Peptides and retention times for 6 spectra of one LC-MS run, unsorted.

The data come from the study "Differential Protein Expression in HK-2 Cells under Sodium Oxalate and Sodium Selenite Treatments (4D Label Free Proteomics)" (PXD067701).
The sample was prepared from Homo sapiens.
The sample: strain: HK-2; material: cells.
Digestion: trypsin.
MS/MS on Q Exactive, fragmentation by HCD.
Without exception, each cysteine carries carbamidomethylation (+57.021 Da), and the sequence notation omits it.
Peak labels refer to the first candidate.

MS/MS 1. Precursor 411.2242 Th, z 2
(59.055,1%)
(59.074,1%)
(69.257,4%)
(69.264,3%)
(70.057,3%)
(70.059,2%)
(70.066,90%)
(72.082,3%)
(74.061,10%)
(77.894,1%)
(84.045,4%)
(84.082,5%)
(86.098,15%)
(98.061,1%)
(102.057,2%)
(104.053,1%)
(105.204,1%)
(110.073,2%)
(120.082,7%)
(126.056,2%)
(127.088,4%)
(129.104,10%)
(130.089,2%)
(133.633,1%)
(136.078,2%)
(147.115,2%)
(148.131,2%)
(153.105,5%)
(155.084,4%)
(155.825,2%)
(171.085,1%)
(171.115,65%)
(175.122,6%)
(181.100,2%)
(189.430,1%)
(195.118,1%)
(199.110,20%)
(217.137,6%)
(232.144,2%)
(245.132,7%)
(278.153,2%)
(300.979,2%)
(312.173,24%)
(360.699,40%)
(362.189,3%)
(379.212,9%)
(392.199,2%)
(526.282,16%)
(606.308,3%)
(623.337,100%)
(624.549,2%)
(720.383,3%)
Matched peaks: 175.122 y1 | 232.144 y2 | 379.212 y3 | 526.282 y4 | 623.337 y5 | 312.173 y5++ | 720.383 y6 | 360.699 y6++ | 199.110 b2 | 362.189 y3-NH3 | 606.308 y5-NH3 | 181.100 b2-H2O | 278.153 b3-H2O | 74.061 a1 | 171.115 a2 | 217.137 int(PF-CO) | 245.132 int(PF) | 392.199 int(PFF) | 70.066 imm(P) | 120.082 imm(F)
Likeliest peptide: TPPFFGR (99%)
Retention time: 33.0 min

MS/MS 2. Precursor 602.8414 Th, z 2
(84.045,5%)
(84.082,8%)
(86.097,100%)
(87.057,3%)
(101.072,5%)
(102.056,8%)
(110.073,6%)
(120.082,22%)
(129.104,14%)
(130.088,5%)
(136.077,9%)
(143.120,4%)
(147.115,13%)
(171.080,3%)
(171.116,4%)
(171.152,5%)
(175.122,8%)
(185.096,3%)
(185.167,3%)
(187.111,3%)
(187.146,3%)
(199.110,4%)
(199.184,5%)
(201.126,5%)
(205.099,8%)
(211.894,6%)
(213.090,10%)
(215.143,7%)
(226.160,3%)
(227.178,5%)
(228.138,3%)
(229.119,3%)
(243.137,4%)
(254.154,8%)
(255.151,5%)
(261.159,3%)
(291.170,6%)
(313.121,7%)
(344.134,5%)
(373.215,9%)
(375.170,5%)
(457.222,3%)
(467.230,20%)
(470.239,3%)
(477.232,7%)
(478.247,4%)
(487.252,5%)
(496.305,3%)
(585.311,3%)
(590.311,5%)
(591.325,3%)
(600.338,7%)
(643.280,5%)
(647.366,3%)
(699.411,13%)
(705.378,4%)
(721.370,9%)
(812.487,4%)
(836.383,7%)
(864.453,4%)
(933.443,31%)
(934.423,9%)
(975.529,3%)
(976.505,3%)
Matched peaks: 147.115 y1 | 373.215 y3 | 487.252 y4 | 600.338 y5 | 699.411 y6 | 812.487 y7 | 205.099 b2 | 129.104 y1-H2O | 130.088 y1-NH3 | 375.170 b4-H2O | 84.045 imm(E-H2O) | 84.082 imm(K-NH3) | 86.097 imm(L/I) | 87.057 imm(N) | 102.056 imm(E) | 120.082 imm(F)
Likeliest peptide: FGSTIVINPEK (99%)
Retention time: 37.3 min

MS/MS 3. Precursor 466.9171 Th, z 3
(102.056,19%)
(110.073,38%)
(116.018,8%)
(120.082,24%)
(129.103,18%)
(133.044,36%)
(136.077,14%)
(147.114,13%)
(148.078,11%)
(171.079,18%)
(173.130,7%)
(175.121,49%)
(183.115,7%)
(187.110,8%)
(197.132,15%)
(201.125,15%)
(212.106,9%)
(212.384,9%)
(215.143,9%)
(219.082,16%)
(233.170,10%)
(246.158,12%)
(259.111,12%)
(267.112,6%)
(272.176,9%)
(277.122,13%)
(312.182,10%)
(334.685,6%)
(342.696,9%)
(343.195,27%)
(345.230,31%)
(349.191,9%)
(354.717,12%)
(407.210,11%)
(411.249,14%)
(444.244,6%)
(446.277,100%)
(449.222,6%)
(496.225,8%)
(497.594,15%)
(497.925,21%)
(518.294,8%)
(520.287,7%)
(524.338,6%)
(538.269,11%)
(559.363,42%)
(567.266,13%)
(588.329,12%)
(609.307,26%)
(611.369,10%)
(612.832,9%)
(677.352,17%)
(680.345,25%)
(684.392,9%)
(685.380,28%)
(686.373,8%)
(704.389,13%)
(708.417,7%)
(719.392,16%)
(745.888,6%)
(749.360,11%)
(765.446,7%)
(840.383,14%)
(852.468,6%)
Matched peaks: 175.121 y1 | 345.230 y3 | 446.277 y4 | 559.363 y5 | 719.392 y6 | 201.125 b2 | 538.269 b5 | 609.307 b6 | 680.345 b7 | 840.383 b8 | 183.115 b2-H2O | 449.222 b4-H2O | 173.130 a2 | 102.056 imm(E) | 110.073 imm(H) | 133.044 imm(C(cam))
Likeliest peptide: ISHEAAACITGLR (99%)
Retention time: 20.8 min

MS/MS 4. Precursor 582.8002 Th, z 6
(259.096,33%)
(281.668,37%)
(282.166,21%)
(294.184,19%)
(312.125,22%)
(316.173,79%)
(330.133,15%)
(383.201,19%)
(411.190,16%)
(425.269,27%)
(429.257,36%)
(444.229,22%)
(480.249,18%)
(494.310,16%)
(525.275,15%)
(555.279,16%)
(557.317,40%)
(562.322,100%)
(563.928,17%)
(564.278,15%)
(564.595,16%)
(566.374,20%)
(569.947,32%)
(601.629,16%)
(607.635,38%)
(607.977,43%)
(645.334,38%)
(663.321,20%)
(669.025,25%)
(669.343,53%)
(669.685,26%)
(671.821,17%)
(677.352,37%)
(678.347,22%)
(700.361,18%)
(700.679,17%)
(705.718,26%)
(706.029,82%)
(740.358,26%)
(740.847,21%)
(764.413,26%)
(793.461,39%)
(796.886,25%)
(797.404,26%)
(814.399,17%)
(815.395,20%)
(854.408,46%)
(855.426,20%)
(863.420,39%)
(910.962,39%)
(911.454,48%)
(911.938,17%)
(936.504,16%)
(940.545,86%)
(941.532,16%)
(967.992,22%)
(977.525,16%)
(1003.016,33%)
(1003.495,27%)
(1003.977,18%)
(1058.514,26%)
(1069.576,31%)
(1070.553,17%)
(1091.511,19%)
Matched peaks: 425.269 y3 | 562.322 y4 | 281.668 y4++ | 677.352 y5 | 863.420 y7 | 671.821 y11++ | 740.358 y12++ | 796.886 y13++ | 854.408 y14++ | 569.947 y14+++ | 910.962 y15++ | 607.635 y15+++ | 645.334 y16+++ | 1003.016 y17++ | 669.025 y17+++ | 316.173 b3 | 429.257 b4 | 557.317 b5 | 480.249 y8-NH3++ | 663.321 y11-NH3++ | 1058.514 y18-NH3++ | 814.399 b8-H2O | 815.395 b8-NH3 | 312.125 int(EEA-H2O) | 330.133 int(EEA)
Likeliest peptide: MALIQMGSVEEAVQALIDLHNHDLGEN(deam)HHLR (98%)
Retention time: 139.4 min

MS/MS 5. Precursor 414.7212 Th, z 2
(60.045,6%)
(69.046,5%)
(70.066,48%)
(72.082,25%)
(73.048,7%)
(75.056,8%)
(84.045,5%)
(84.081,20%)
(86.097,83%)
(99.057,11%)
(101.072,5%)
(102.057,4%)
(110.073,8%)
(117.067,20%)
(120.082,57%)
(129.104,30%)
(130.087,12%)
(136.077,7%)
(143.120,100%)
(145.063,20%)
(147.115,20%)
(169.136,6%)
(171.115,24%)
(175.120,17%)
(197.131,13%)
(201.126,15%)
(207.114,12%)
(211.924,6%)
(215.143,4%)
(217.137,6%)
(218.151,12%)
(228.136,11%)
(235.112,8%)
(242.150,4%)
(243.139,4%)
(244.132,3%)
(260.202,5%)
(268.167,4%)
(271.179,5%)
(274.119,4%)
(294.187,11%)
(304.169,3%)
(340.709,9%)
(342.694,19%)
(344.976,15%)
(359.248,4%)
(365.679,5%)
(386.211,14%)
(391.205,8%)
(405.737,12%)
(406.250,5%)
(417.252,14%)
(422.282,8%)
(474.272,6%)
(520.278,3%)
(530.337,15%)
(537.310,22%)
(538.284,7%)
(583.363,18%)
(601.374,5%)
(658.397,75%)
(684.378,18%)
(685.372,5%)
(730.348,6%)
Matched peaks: 147.115 y1 | 294.187 y2 | 422.282 y3 | 537.310 y4 | 684.378 y5 | 342.694 y5++ | 386.211 y6++ | 145.063 b2 | 129.104 y1-H2O | 130.087 y1-NH3 | 520.278 y4-NH3 | 274.119 b3-H2O | 117.067 a2 | 391.205 int(FDK) | 60.045 imm(S) | 84.081 imm(K-NH3) | 120.082 imm(F)
Likeliest peptide: GSFDKFK (99%)
Retention time: 33.6 min

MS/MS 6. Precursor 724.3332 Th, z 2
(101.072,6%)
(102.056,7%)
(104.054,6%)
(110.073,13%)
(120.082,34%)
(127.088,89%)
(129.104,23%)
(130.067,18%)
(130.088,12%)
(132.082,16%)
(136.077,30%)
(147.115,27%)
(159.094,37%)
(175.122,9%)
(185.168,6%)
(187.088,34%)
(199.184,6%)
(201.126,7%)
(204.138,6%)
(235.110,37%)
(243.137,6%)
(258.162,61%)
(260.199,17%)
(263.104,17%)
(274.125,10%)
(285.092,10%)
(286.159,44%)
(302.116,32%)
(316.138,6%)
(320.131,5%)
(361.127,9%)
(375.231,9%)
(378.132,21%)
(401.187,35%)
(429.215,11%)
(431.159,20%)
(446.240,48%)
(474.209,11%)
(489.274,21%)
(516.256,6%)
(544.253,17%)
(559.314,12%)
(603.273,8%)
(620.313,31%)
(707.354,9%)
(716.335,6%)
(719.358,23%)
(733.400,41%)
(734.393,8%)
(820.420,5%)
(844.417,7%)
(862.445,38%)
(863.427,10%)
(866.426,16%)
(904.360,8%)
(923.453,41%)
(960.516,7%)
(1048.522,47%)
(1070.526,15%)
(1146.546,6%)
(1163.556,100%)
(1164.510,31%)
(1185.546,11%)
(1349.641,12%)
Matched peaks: 175.122 y1 | 446.240 y4 | 559.314 y5 | 719.358 y6 | 866.426 y7 | 923.453 y8 | 1070.526 y9 | 1185.546 y10 | 263.104 b2 | 378.132 b3 | 429.215 y4-NH3 | 235.110 a2 | 120.082 imm(F)
Likeliest peptide: DFDFGFCIPSSR (90%)
Retention time: 106.2 min